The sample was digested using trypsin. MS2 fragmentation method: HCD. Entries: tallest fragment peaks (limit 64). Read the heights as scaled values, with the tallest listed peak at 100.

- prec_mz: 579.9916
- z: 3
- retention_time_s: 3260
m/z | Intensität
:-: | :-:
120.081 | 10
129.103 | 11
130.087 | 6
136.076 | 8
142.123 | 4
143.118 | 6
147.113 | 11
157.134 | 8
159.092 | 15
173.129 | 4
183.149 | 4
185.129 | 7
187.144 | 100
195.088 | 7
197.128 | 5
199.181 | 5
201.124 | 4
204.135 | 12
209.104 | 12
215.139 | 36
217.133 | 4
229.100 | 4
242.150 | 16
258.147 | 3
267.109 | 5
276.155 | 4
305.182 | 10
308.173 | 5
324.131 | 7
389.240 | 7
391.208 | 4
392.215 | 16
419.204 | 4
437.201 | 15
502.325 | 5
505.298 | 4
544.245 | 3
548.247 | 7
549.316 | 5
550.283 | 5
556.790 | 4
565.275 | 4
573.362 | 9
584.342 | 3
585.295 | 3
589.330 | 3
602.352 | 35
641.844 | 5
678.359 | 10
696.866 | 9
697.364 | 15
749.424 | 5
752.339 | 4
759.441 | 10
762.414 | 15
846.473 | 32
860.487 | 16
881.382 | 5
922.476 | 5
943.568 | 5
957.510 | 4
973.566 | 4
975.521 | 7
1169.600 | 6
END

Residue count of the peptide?
Length: 16 residues.

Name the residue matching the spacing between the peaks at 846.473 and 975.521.
The residue matching the gap of 129.048 is glutamate (E), residue mass 129.043.

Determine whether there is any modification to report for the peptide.
No reportable modification.

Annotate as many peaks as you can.
* 147.11 = y1
* 204.14 = y2
* 305.18 = y3
* 392.22 = y4
* 505.30 = y5
* 602.35 = y6
* 749.42 = y7
* 846.47 = y8
* 975.52 = y9
* 556.79 = y10++
* 1169.60 = y11
* 641.84 = y12++
* 762.41 = y14++
* 215.14 = b2
* 129.10 = y1-H2O
* 130.09 = y1-NH3
* 584.34 = y6-H2O
* 957.51 = y9-H2O
* 696.87 = y13-H2O++
* 697.36 = y13-NH3++
* 197.13 = b2-H2O
* 187.14 = a2
* 173.13 = int. LS-CO
* 195.09 = int. GH
* 201.12 = int. LS
* 242.15 = int. IQ
* 267.11 = int. HE
* 308.17 = int. LGH
* 324.13 = int. GHE
* 120.08 = Imm-F

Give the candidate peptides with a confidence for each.
TLIQLGHEPFPLSTGK (almost certain)
Likely co-fragmented peptide: HAPMISDETWAIIEK (3+), giving b2 209.10, y2 276.16, y3 389.24, b4 437.20, y4 502.33, b5 550.28, y5 573.36, b7 752.34, y6 759.44, y7 860.49, b8 881.38